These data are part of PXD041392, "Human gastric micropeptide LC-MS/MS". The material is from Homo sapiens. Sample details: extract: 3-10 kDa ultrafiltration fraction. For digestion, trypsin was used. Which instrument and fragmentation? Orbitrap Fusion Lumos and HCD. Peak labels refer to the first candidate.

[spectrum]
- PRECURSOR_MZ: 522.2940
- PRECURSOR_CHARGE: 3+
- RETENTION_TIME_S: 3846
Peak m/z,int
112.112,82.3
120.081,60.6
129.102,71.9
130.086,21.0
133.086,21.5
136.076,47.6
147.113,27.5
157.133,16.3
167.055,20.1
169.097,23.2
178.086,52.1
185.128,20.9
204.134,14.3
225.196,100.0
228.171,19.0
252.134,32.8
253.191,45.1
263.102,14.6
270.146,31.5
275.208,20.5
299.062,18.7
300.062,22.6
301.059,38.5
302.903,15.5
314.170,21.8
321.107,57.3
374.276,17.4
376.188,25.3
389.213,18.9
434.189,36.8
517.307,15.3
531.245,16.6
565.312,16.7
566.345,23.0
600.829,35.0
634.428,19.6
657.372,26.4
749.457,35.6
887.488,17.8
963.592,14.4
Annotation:
- 120.08: immonium F
- 129.10: y1-H2O
- 130.09: y1-NH3
- 136.08: immonium Y
- 147.11: y1
- 178.09: a1
- 252.13: int PAT-H2O
- 270.15: int PAT
- 275.21: y2
- 321.11: b2
- 374.28: y3
- 376.19: int IDF
- 434.19: b3
- 531.25: b4
- 566.35: y10++
- 634.43: y5
- 749.46: y6
- 963.59: y8
Best hit: [Acetyl]-YDLPATIDFIVKK
Reliability: probable
Chemical formula: C75H117N15O21
Error: +3.4 ppm
Backbone bonds with an ion: 9 of 12
Protein match: Gastric triacylglycerol lipase (LIPF, P07098)
Taxon: Homo sapiens
Precursor neutral mass: 1563.860 Da